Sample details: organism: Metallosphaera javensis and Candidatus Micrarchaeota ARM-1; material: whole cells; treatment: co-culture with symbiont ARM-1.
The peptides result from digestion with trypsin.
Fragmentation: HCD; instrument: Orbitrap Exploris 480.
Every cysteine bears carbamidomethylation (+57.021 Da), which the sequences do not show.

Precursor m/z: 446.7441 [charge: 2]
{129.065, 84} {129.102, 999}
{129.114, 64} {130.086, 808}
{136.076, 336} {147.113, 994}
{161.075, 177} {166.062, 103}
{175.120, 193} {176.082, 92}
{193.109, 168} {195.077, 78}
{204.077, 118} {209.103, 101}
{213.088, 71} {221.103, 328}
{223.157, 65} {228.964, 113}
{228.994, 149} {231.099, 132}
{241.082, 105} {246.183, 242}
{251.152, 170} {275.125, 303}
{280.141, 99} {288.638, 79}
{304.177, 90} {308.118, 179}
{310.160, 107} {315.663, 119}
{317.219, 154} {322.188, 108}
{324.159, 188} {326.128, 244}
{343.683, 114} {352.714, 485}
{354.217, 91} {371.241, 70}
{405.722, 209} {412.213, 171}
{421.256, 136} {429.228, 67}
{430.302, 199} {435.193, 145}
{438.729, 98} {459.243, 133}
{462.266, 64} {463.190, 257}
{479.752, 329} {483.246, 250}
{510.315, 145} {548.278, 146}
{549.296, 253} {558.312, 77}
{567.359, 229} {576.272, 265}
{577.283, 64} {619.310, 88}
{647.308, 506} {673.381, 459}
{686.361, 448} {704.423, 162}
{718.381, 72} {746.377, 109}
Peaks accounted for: 147.113 y1, 246.183 y2, 317.219 y3, 430.302 y4, 567.359 y5, 704.423 y6, 352.714 y6(2+), 326.128 b3, 463.190 b4, 576.272 b5, 288.638 b5(2+), 647.308 b6, 324.159 b6(2+), 746.377 b7, 129.102 y1-H2O, 130.086 y1-NH3, 308.118 b3-H2O, 161.075 a2, 435.193 a4, 548.278 a5, 619.310 a6, 718.381 a7, 322.188 int. HLA, 421.256 int. HLAV, 459.243 int. HHLA
First choice: GMHHLAVK, 99%
Chemical formula: C39H65N13O9S
Mass error: -1.4 ppm
Bond coverage: 6 of 7
Precursor neutral mass: 891.474 Da
Cleavage: one end was not made by the enzyme
Residues whose order the peaks leave open: G1-M2